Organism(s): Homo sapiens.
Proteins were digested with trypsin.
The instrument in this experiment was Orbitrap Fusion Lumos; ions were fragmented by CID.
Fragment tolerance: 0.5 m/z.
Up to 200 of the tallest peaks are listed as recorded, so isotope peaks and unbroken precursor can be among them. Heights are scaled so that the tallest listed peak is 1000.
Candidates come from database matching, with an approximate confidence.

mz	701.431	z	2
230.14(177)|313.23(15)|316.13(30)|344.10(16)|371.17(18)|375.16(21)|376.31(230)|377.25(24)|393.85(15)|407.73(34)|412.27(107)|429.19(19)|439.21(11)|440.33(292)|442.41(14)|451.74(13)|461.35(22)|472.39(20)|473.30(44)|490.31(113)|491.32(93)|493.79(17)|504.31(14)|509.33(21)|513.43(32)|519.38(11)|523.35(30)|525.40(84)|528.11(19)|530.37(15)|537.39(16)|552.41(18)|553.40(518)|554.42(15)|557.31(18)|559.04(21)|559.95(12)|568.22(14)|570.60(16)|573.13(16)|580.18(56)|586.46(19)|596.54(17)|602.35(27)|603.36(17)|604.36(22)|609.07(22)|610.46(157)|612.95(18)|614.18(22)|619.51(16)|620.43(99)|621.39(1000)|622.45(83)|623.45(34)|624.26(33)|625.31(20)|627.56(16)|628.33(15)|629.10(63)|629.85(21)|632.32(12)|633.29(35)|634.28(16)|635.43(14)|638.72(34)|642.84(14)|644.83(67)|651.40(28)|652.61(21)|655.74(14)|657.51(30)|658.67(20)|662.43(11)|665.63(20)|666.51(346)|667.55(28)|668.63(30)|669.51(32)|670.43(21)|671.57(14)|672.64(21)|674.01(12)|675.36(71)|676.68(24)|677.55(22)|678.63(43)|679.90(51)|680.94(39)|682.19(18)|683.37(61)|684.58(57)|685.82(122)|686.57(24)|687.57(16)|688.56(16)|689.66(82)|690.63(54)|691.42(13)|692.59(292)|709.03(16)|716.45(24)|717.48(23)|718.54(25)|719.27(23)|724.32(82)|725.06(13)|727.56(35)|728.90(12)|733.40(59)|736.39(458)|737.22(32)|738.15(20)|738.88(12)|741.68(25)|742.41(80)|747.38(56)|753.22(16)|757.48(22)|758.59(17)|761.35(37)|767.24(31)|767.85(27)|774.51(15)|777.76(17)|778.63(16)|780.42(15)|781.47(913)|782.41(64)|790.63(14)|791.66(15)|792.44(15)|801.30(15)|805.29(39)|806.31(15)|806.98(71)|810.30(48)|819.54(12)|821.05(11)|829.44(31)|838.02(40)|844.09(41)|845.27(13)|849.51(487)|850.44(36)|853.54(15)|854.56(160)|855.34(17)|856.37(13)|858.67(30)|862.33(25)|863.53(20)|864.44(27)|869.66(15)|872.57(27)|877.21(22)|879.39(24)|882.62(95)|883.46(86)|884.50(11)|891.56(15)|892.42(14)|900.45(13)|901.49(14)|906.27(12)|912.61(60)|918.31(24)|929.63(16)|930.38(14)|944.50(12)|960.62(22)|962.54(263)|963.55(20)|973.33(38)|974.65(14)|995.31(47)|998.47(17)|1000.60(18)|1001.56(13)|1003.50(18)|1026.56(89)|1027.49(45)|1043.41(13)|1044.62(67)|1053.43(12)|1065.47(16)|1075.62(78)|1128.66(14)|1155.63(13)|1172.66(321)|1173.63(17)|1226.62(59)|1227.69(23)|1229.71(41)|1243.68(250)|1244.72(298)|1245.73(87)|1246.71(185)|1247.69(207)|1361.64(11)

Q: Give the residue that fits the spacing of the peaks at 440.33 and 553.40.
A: The residue matching the gap of 113.07 is leucine or isoleucine (L/I), residue mass 113.08.

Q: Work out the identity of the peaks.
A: y1 376.31, y1+i 377.25, a2 412.27, b2 440.33, y2 490.31, a3 525.40, b3 553.40, b3+i 554.42, y3-NH3 604.36, y3 621.39, y3+i 622.45, b4 666.51, b4+i 667.55, prec-H2O(2+) 692.59, y4 736.39, y4+i 737.22, b5 781.47, b5+i 782.41, y5 849.51, y5+i 850.44, b6 912.61, y6 962.54, y6+i 963.55, b7 1026.56, b7+i 1027.49, y7 1075.62

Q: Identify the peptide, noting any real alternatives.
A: (+229.16)-PLLIDMNK(+229.16)
Chance of being right: 99%